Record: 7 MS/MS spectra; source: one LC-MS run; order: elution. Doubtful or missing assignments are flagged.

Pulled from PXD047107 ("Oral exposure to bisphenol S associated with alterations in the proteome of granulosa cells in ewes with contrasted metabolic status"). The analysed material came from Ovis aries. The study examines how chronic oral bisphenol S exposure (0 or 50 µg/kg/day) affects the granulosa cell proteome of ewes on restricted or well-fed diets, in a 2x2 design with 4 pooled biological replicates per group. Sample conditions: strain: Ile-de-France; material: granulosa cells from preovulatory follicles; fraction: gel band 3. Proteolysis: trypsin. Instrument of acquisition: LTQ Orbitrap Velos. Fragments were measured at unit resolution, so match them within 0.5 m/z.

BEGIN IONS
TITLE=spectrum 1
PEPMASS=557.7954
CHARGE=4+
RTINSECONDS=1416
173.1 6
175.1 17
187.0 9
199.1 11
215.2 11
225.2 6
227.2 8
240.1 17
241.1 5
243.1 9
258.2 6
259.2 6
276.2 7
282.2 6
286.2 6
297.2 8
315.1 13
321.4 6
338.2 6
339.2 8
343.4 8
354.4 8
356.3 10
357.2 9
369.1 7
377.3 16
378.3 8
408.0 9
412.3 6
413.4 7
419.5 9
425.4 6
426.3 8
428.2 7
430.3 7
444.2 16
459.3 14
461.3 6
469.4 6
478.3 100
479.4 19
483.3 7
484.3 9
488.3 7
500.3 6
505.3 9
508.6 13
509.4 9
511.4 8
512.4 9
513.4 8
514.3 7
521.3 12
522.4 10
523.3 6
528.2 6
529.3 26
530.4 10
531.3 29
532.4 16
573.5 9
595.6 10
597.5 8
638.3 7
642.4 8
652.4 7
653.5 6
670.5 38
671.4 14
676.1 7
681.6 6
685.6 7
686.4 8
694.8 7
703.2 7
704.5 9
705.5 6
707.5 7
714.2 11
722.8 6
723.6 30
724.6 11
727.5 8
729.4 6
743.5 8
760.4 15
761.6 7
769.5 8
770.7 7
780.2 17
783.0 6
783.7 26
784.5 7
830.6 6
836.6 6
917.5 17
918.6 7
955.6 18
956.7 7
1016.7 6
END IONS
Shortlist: {"GEKELLIGN[Deamidated]EKVSSGHATTTR": 0.90, "GEKELLIGNEKVSSGHATTTR selected as M+1": 0.05}
The 1 Da shift has two readings: isotope or deamidation.
Mods: deamidation on N9 | Molecular formula: C93H158N28O35 | Monoisotopic mass: 2227.1444 Da | Matched intensity: 44%
Fragment ions for the leading candidate: 175.1 -> y1, 276.2 -> y2, 377.3 -> y3, 478.3 -> y4, 686.4 -> y6, 830.6 -> y8, 917.5 -> y9, 459.3 -> y9++, 1016.7 -> y10, 723.6 -> y14++, 780.2 -> y15++, 836.6 -> y16++, 187.0 -> b2, 315.1 -> b3, 444.2 -> b4, 670.5 -> b6, 783.7 -> b7, 955.6 -> b9, 258.2 -> y2-H2O, 531.3 -> y5-H2O, 297.2 -> b3-H2O, 426.3 -> b4-H2O, 652.4 -> b6-H2O, 479.4 -> y4 iso1, 671.4 -> b6 iso1, 784.5 -> b7 iso1, 918.6 -> y9 iso1, 956.7 -> b9 iso1

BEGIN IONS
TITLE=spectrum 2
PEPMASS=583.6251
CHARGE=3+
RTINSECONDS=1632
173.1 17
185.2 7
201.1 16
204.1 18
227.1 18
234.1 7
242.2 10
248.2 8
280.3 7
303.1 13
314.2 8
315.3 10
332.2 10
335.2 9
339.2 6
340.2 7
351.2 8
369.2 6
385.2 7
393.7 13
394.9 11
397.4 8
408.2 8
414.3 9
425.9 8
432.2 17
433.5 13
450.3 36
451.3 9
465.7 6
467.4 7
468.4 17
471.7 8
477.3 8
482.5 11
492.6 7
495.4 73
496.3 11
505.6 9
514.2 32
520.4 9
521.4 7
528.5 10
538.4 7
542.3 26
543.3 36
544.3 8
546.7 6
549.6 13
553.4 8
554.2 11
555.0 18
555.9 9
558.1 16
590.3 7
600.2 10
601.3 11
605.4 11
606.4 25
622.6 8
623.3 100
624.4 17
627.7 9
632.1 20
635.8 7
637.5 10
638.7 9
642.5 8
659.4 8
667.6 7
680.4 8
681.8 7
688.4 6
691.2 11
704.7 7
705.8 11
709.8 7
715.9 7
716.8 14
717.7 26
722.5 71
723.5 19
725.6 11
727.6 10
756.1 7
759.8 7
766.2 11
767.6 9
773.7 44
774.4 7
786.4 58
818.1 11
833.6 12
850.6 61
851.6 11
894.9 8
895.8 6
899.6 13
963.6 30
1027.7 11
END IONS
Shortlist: {"C[Propionamide]KEQPELQVQYQGK": 0.75}
Fragment ions: 204.1 -> y2, 332.2 -> y3, 495.4 -> y4, 623.3 -> y5, 722.5 -> y6, 850.6 -> y7, 425.9 -> y7++, 963.6 -> y8, 482.5 -> y8++, 659.4 -> y11++, 303.1 -> b2, 432.2 -> b3, 786.4 -> b6, 899.6 -> b7, 450.3 -> b7++, 1027.7 -> b8, 514.2 -> b8++, 773.7 -> b12++, 477.3 -> y4-H2O, 605.4 -> y5-H2O, 606.4 -> y5-NH3, 414.3 -> b3-H2O, 542.3 -> b4-H2O, 543.3 -> b4-NH3, 496.3 -> y4 iso1, 544.3 -> b4-NH3 iso1, 624.4 -> y5 iso1, 723.5 -> y6 iso1, 851.6 -> y7 iso1

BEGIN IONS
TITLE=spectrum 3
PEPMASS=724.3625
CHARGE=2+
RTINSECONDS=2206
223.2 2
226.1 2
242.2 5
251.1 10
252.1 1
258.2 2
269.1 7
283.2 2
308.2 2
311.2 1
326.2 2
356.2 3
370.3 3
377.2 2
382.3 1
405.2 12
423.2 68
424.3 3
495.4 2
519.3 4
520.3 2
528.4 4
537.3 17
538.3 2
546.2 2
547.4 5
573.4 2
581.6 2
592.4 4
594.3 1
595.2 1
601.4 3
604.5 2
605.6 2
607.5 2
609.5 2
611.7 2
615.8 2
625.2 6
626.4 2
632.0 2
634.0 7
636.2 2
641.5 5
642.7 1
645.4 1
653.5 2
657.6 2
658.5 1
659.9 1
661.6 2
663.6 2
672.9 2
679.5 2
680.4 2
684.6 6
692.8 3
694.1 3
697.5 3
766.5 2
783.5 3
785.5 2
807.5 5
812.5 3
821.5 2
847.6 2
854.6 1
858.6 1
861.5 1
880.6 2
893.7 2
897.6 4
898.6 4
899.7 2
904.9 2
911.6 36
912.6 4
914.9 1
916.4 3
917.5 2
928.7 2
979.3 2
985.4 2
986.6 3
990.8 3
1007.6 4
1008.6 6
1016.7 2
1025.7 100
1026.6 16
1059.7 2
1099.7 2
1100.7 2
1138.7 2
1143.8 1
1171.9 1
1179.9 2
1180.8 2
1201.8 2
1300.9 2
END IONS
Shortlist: unknown

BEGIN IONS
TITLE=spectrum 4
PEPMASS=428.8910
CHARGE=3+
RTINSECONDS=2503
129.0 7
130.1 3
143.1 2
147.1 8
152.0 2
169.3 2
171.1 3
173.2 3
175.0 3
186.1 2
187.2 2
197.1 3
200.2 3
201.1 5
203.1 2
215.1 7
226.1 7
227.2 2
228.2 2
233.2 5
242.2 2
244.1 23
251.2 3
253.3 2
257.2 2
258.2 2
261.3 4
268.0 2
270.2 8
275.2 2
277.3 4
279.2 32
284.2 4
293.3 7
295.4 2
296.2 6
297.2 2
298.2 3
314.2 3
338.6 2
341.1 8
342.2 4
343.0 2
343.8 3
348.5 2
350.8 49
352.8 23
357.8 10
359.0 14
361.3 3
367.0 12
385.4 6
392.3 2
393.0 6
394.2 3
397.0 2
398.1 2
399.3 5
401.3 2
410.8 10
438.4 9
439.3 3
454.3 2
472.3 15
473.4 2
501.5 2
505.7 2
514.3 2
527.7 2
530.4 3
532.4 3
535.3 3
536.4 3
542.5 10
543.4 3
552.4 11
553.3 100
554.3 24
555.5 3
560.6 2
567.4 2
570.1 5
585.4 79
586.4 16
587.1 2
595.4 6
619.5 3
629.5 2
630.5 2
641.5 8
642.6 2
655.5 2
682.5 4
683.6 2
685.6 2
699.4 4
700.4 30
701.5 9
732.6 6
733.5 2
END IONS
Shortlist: {"LRDSLFN[Deamidated]YQK": 0.95}
Mods: deamidation on N7 | Molecular formula: C58H89N15O18 | Monoisotopic mass: 1283.6510 Da | Matched intensity: 49%
Fragment ions: 147.1 -> y1, 275.2 -> y2, 438.4 -> y3, 553.3 -> y4, 700.4 -> y5, 350.8 -> y5++, 270.2 -> b2, 385.4 -> b3, 472.3 -> b4, 585.4 -> b5, 367.0 -> b6++, 357.8 -> b6-H2O++, 439.3 -> y3 iso1, 473.4 -> b4 iso1, 554.3 -> y4 iso1, 701.5 -> y5 iso1

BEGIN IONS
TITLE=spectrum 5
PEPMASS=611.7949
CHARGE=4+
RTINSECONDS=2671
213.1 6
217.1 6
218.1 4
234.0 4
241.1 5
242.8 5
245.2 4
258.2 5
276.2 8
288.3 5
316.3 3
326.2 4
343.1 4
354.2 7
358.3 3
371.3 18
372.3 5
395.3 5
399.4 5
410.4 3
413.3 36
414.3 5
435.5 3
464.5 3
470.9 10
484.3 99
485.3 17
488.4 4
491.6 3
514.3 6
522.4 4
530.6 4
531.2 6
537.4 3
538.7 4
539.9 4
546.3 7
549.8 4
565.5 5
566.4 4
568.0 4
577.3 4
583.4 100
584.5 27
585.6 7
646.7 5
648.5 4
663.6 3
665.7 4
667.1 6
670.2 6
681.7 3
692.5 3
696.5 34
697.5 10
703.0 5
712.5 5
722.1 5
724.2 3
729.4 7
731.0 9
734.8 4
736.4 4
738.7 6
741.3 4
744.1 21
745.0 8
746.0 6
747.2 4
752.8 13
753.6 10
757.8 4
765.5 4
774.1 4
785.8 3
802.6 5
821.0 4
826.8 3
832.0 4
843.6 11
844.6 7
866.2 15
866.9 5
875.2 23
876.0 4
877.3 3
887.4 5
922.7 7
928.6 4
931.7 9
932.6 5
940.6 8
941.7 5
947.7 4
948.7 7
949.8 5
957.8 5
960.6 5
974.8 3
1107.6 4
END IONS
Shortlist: {"C[Carbamidomethyl]PLC[Carbamidomethyl]SC[Carbamidomethyl]SAR[Methyl]PEATPFLVAHTR": 0.55, "C[Carbamidomethyl]PLC[Carbamidomethyl]SC[Carbamidomethyl]SARPE[Methyl]ATPFLVAHTR": 0.20}
Localization is not certain.
Fragment ions for the leading candidate: 276.2 -> y2, 413.3 -> y3, 484.3 -> y4, 583.4 -> y5, 696.5 -> y6, 843.6 -> y7, 940.6 -> y8, 470.9 -> y8++, 371.3 -> b3, 531.2 -> b4, 752.8 -> b13++, 875.2 -> b15++, 931.7 -> b16++, 395.3 -> y3-H2O, 744.1 -> b13-H2O++, 866.2 -> b15-H2O++ or b15-NH3++, 372.3 -> b3 iso1, 414.3 -> y3 iso1, 485.3 -> y4 iso1, 584.5 -> y5 iso1, 697.5 -> y6 iso1, 844.6 -> y7 iso1, 941.7 -> y8 iso1

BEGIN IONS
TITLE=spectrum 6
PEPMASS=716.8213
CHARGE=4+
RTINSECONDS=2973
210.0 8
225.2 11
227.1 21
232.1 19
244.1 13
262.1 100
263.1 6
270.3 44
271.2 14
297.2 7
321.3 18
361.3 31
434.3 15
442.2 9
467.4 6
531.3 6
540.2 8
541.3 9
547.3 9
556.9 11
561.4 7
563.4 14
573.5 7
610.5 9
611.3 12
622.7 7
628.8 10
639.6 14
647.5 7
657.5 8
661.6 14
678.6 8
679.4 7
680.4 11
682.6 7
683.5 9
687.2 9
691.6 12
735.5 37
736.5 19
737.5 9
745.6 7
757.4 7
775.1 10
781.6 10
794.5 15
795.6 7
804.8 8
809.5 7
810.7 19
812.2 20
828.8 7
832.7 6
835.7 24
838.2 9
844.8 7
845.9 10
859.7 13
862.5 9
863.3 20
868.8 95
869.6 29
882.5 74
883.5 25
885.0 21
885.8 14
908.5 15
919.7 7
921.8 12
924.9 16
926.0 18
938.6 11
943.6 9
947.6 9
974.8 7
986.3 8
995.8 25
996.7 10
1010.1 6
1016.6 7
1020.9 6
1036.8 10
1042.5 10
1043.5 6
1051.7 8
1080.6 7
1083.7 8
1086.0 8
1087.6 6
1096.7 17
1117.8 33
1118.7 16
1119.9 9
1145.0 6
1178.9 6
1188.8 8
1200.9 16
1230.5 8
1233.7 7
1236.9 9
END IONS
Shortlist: {"TC[Carbamidomethyl]VADESHAGC[Carbamidomethyl]DKSLHTLFGDELC[Propionamide]K": 0.75}
Fragment ions: 321.3 -> y2, 434.3 -> y3, 563.4 -> y4, 678.6 -> y5, 735.5 -> y6, 882.5 -> y7, 1096.7 -> y9, 1233.7 -> y10, 781.6 -> y13++, 947.6 -> y16++, 1051.7 -> y18++, 868.8 -> y23+++, 262.1 -> b2, 361.3 -> b3, 547.3 -> b5, 885.0 -> b16++, 244.1 -> b2-H2O, 736.5 -> y6 iso1, 883.5 -> y7 iso1

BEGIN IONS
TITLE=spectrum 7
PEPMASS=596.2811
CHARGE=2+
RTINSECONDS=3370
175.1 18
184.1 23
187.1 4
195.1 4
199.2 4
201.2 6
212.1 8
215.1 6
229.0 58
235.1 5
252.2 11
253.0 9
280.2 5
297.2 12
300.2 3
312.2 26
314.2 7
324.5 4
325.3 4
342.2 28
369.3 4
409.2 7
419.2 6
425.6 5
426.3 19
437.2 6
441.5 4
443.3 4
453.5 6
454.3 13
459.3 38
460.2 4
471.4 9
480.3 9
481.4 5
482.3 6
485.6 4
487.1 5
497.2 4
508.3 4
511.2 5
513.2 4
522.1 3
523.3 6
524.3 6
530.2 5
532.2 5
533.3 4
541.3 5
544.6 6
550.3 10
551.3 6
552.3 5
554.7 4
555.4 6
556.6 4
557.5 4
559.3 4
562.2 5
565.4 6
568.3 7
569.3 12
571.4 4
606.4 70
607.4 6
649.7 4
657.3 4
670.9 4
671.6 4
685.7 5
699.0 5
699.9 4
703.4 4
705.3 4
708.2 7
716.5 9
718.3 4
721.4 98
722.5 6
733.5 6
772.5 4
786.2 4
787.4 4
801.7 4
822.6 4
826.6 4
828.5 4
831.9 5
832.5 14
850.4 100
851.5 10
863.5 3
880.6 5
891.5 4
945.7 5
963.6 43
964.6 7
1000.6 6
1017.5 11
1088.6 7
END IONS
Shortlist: {"[Carbamidomethyl]-GNLEDFFHR": 0.45}
Fragment ions: 175.1 -> y1, 312.2 -> y2, 459.3 -> y3, 606.4 -> y4, 721.4 -> y5, 850.4 -> y6, 963.6 -> y7, 229.0 -> b2, 342.2 -> b3, 471.4 -> b4, 1017.5 -> b8, 703.4 -> y5-H2O, 832.5 -> y6-H2O, 212.1 -> b2-NH3, 454.3 -> b4-NH3, 568.3 -> b5-H2O, 569.3 -> b5-NH3, 201.2 -> a2, 314.2 -> a3, 460.2 -> y3 iso1, 607.4 -> y4 iso1, 722.5 -> y5 iso1, 851.5 -> y6 iso1, 964.6 -> y7 iso1